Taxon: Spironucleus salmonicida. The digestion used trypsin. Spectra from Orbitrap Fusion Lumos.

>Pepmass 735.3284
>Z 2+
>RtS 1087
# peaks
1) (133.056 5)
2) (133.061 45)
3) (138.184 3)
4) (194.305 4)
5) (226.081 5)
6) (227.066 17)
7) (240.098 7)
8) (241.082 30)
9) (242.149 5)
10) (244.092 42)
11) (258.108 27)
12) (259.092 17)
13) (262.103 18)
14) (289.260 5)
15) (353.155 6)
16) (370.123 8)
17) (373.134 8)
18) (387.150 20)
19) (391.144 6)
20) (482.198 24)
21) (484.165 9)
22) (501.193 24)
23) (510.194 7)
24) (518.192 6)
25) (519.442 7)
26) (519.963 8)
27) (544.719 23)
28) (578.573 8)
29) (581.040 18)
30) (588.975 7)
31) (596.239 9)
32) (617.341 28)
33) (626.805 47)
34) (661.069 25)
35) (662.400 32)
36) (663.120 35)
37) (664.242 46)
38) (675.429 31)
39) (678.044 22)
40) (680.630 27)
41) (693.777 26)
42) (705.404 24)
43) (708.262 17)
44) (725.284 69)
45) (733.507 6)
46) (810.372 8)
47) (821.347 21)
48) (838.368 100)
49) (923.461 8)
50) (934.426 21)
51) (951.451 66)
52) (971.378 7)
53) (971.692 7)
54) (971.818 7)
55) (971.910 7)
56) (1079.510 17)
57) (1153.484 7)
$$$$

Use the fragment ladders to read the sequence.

The uncharged mass of the precursor at m/z 735.3284 (2+) is 1468.642 Da.

Reading from the C-terminal end, the y series starts at water plus a proton (19.018):
y1 133.061: +114.043 = N
y2 262.103: +129.042 = E
y3 391.144: +129.041 = E
Step from the final y ion to the whole peptide (MH+): 1078.51 = an unresolved gap

b fragments, read from the N-terminus, starting with one proton (1.007):
b(n) 353.155: +352.148 = an unresolved gap
b(n) 482.198: +129.043 = E
b(n) 596.239: +114.041 = N
b(n) 725.284: +129.045 = E
b(n) 838.368: +113.084 = L/I
b(n) 951.451: +113.083 = L/I
b(n) 1079.510: +128.059 = Q
From the last b ion to the whole peptide (MH+ - H2O): 372.13 = an unresolved gap

The steps fix [352.148]ENELLQEEN, where a mass stands for residues that they leave open. L stands for leucine or isoleucine, which have the same mass.

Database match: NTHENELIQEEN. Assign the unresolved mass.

352.148: NTH, 352.150 by calculation
Total: 1468.643 Da calculated, 1468.642 Da from the precursor.

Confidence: confident
Fragment annotation: 133.06: y1+, 240.10: internal-QE-H2O, 241.08: internal-EE-H2O, 242.15: internal-IQ, 244.09: y2-H2O+, 258.11: internal-QE, 259.09: internal-EE, 262.10: y2+, 353.16: b3+, 373.13: y3-H2O+, 387.15: internal-QEE, 391.14: y3+, 482.20: b4+, 501.19: y4-H2O+, 510.19: internal-HENE, 596.24: b5+, 708.26: b6-NH3+, 725.28: b6+, 810.37: a7+, 821.35: b7-NH3+, 838.37: b7+, 923.46: a8+, 934.43: b8-NH3+, 951.45: b8+, 1079.51: b9+